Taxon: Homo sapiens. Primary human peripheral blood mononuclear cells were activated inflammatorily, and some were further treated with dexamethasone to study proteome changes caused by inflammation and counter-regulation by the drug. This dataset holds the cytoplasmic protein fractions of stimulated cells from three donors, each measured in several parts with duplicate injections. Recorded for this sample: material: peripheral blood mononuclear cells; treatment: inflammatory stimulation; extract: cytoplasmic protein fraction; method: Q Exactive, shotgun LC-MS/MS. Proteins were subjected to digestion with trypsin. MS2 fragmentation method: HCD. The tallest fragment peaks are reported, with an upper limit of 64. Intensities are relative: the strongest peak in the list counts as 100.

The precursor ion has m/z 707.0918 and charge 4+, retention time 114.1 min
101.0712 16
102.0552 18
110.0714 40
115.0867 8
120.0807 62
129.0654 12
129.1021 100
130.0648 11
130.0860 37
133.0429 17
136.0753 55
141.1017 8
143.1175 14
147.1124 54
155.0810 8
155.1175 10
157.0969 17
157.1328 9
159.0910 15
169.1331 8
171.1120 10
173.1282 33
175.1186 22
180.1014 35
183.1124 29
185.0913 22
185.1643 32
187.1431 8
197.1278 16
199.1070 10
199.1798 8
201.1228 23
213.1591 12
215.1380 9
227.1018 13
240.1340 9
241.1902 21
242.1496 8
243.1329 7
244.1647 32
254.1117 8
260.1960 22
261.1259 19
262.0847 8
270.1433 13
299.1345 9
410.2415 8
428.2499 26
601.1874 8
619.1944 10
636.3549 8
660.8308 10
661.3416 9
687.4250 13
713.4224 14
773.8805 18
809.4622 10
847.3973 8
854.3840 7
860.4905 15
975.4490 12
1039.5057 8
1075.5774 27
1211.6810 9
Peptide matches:
1) LSSPSNYKLEC[Carbamidomethyl]PETDC[Carbamidomethyl]EKGWALLK (strong)
Mods: carbamidomethylation on C11 and carbamidomethylation on C16
Formula: C123H193N31O41S2
Calculated mass: 2824.3412 Da
Intensity explained: 39%
Bonds covered: 6 of 23
Neutral mass: 2824.338 Da
Order taken from the database: L1-S2, S3-C11, P12-E13, T14-A21
Explained peaks: 129.1021 (y1-18), 136.0753 (Y immonium), 147.1124 (y1), 130.0860 (y1-17), 173.1282 (a2), 183.1124 (b2-18), 201.1228 (b2), 260.1960 (y2), 102.0552 (E immonium), 773.8805 (y13(2+)), 133.0429 (C(cam) immonium), 159.0910 (W immonium), 270.1433 (b3-18), 660.8308 (y11(2+)), 299.1345 (internal PSN), 187.1431 (y3(2+))